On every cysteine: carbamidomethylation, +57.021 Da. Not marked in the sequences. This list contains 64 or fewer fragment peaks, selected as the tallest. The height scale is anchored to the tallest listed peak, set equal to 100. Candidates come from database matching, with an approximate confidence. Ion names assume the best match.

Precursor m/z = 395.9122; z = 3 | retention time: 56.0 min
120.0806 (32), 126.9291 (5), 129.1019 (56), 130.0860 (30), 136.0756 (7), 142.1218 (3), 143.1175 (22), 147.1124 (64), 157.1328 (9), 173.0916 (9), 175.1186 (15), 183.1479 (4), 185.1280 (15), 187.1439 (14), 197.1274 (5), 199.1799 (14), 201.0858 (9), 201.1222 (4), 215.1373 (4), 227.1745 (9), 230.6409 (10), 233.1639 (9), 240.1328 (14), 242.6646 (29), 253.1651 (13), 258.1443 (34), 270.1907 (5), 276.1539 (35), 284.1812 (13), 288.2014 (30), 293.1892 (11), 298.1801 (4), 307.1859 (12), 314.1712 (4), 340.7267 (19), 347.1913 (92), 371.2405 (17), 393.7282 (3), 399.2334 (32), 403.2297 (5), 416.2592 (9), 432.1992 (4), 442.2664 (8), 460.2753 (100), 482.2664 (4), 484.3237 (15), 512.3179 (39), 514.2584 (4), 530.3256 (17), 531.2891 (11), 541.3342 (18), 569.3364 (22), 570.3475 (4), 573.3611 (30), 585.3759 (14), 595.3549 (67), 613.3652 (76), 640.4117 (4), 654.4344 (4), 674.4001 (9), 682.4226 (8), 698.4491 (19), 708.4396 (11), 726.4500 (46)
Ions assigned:
147.1124: y1 +K
276.1539: y2 +E
347.1913: y3 +A
460.2753: y4 +L
230.6409: y4^2
573.3611: y5 +L
674.4001: y6 +T
270.1907: b2 +IR
399.2334: b3 +E
512.3179: b4 +L
613.3652: b5 +T
307.1859: b5^2
726.4500: b6 +L
129.1019: y1-H2O
130.0860: y1-NH3
258.1443: y2-H2O
442.2664: y4-H2O
253.1651: b2-NH3
595.3549: b5-H2O
298.1801: b5-H2O^2
708.4396: b6-H2O
371.2405: a3
484.3237: a4
698.4491: a6
157.1328: int LA-CO
173.0916: int AE-CO
185.1280: int LA
187.1439: int LT-CO
197.1274: int LT-H2O
199.1799: int LL-CO
201.0858: int AE
215.1373: int LT
227.1745: int LL
314.1712: int LAE
Ranked matches:
- IRELTLLAEK [confident]
Elemental formula: C53H96N14O16; Theoretical neutral mass: 1184.7129 Da; Precursor mass error: +1.6 ppm; Share of listed intensity explained: 72%; Bond coverage: 8 of 9; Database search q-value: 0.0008; From protein: Spectrin alpha chain, non-erythrocytic 1 (Sptan1, A0A2B4S4N9); Species: Stylophora pistillata; Measured neutral mass: 1184.715 Da; Order not shown by the fragments: I1-R2

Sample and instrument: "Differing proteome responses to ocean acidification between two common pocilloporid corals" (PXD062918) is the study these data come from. The sample material stems from Stylophora pistillata. The sample: material: whole body tissue; treatment: seawater pCO2 ~940 ppm; time: 62 days; medium: seawater at 28 C; method: Q Exactive HF, label-free. Protease for the digest: trypsin. Fragmentation mode: HCD.